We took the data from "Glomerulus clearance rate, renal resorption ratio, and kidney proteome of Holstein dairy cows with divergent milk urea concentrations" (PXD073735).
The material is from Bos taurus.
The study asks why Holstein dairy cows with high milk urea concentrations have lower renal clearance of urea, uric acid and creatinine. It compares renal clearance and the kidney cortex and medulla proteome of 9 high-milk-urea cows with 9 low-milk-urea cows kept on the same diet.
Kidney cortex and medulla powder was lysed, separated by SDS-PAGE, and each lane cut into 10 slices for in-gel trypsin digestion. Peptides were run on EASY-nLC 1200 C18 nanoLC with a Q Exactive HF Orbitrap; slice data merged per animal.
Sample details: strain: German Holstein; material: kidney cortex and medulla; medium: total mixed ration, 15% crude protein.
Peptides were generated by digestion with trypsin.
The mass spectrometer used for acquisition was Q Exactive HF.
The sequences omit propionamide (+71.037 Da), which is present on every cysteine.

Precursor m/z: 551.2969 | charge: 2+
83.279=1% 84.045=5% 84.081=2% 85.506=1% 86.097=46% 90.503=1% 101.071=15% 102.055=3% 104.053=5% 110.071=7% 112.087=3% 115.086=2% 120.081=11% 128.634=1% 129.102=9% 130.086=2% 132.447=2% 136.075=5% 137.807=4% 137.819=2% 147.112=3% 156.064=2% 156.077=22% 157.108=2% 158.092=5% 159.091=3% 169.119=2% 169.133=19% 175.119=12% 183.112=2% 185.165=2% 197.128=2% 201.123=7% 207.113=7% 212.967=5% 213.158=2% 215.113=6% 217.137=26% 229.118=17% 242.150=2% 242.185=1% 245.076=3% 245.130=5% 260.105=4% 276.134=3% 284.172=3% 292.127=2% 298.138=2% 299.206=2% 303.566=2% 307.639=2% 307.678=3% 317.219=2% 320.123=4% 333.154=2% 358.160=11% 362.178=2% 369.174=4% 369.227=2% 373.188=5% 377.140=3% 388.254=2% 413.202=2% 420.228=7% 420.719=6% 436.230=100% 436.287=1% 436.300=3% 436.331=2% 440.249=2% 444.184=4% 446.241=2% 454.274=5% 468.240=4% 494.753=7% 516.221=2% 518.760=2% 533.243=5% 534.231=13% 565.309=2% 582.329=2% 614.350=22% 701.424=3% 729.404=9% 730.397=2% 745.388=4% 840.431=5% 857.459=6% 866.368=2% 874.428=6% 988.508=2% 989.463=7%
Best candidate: LMQFQGLKH (very strong)
Mods: none; Calculated mass: 1100.5801 Da; Backbone bonds with an ion: 7 of 8; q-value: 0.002; Observed mass: 1100.579 Da; Stretches of unproven order: G6-L7
Explained peaks: 156.08 = y1+, 284.17 = y2+, 454.27 = y4+, 582.33 = y5+, 729.40 = y6+, 857.46 = y7+, 988.51 = y8+, 494.75 = y8++, 245.13 = b2+, 373.19 = b3+, 565.31 = y5-NH3+, 840.43 = y7-NH3+, 420.72 = y7-NH3++, 217.14 = a2+, 299.21 = int GLK, 333.15 = int FQG, 446.24 = int FQGL, 84.05 = imm(Q-NH3), 84.08 = imm(K-NH3), 86.10 = imm(L/I), 101.07 = imm(Q), 104.05 = imm(M), 110.07 = imm(H), 120.08 = imm(F)